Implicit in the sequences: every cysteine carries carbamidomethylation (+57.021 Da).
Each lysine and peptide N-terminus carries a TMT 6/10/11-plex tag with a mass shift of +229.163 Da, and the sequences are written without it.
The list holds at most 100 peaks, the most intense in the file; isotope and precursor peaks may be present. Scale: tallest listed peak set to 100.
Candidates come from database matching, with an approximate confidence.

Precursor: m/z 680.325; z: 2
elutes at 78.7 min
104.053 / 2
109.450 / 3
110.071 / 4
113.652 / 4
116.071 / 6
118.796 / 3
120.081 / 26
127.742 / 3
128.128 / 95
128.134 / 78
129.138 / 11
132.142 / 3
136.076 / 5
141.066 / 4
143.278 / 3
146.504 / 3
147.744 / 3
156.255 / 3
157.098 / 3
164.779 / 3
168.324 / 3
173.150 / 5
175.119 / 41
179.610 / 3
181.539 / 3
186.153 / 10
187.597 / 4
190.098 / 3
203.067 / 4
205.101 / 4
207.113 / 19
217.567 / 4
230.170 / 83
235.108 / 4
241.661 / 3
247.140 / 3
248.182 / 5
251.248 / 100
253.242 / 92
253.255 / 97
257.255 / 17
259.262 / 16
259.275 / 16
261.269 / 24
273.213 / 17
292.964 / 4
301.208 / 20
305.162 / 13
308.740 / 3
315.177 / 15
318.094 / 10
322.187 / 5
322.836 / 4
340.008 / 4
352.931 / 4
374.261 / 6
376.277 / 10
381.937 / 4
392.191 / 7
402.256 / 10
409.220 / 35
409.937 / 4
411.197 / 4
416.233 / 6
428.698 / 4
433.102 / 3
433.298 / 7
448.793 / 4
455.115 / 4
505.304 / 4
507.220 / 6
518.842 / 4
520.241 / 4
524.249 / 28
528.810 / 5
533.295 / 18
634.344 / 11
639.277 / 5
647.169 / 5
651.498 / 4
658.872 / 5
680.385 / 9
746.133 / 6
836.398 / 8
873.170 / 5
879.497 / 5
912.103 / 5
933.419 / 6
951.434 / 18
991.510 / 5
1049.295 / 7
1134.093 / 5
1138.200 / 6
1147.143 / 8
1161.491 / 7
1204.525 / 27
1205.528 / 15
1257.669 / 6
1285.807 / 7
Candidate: ATMTSDDSFR
Certainty: 0.99
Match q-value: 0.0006 | Species: Mytilus galloprovincialis | Order not fixed by the main ion series: none
Ion assignments: 128.128 [reporter ion], 230.170 [whole tag], 128.134 [reporter ion], 175.119 [y1+], 409.220 [y3+], 524.249 [y4+], 120.081 [immonium F], 301.208 [b1+], 533.295 [b3+], 951.434 [b7+], 273.213 [a1+], 305.162 [y2-NH3+], 129.138 [reporter ion], 634.344 [b4+], 318.094 [internal SDD], 402.256 [b2+], 836.398 [b6+], 392.191 [y3-NH3+], 933.419 [b7-H2O+], 374.261 [a2+], 507.220 [y4-NH3+], 322.187 [y2+], 639.277 [y5+], 505.304 [a3+], 104.053 [immonium M]

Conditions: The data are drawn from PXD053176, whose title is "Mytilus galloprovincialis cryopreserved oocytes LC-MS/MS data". The material is from Mytilus galloprovincialis. The peptides come from proteins digested with trypsin. MS instrument: LTQ Orbitrap Elite.